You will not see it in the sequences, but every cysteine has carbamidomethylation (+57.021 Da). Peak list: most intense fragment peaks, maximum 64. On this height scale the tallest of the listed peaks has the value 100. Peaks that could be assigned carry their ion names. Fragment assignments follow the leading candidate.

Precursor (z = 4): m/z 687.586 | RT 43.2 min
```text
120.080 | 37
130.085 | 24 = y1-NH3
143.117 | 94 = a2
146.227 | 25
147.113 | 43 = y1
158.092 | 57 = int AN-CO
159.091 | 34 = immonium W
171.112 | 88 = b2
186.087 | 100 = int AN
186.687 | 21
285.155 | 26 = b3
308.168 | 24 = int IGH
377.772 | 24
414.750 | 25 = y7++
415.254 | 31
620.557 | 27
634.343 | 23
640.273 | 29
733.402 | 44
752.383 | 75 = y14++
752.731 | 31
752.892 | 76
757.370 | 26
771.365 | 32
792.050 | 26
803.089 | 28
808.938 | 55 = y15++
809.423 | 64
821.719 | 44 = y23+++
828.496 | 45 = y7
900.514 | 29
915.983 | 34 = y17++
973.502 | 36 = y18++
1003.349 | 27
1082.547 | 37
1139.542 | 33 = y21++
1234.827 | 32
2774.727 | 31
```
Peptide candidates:
#1 VANANDGCDTLIGHGHTDAPTIALWK 0.90
Elemental formula: C118H183N35O39S
Calculated mass: 2746.3133 Da
Share of listed intensity explained: 54%
Cleavages seen: 9 of 25
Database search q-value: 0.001
Organism: Caenorhabditis elegans
Precursor neutral mass: 2746.315 Da
Order not shown by the fragments: V1-A2, A4-N5, D6-C8, T10-L11, G13-A19, P20-W25

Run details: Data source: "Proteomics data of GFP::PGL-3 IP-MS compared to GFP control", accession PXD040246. The material is from Caenorhabditis elegans. Sample conditions: material: embryos; treatment: heat stress (26 °C); extract: GFP-Trap immunoprecipitation. Cleavage enzyme: trypsin. The instrument in this experiment was Orbitrap Exploris 480; ions were fragmented by HCD.